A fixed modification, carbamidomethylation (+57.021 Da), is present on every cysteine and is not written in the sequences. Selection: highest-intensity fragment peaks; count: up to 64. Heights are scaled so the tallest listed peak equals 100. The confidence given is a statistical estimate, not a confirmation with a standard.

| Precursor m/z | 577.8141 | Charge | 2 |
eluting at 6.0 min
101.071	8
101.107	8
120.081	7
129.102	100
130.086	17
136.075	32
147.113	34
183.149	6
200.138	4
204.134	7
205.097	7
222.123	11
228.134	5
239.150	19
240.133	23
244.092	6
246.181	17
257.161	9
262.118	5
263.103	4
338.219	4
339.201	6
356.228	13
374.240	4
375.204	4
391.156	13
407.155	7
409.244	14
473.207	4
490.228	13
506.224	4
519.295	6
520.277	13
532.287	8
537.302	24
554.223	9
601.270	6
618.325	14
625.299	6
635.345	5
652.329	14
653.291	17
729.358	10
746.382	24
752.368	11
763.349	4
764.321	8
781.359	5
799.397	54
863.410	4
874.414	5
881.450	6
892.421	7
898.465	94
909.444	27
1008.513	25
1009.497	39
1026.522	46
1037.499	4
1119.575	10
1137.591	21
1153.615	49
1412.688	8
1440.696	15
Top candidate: KQVFDQYVK (confidence 99%)
Calculated mass: 1153.6132 Da
Precursor mass error: +0.4 ppm
Matched intensity: 76%
Bond coverage: 8 of 8
Order not shown by the fragments: none
Peak identities: 101.071 (Q immonium), 101.107 (a1+), 120.081 (F immonium), 129.102 (y1-H2O+), 130.086 (y1-NH3+), 136.075 (Y immonium), 147.113 (y1+), 200.138 (int QV-CO), 228.134 (int QV), 239.150 (b2-H2O+), 240.133 (b2-NH3+), 244.092 (int DQ), 246.181 (y2+), 257.161 (b2+), 263.103 (int FD), 338.219 (b3-H2O+), 339.201 (b3-NH3+), 356.228 (b3+), 375.204 (int QVF), 407.155 (int DQY), 409.244 (y3+), 490.228 (int QVFD), 506.224 (int DQYV), 519.295 (y4-H2O+), 520.277 (y4-NH3+), 537.302 (y4+), 554.223 (int FDQY), 618.325 (b5+), 652.329 (y5+), 729.358 (b6-NH3+), 746.382 (b6+), 799.397 (y6+), 881.450 (a7+), 892.421 (b7-NH3+), 898.465 (y7+), 909.444 (b7+), 1008.513 (b8+), 1009.497 (y8-NH3+), 1026.522 (y8+)

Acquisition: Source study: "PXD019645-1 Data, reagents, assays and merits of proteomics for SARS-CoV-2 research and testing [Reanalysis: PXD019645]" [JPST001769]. Protease: trypsin. The mass spectrometer was Orbitrap Fusion Lumos.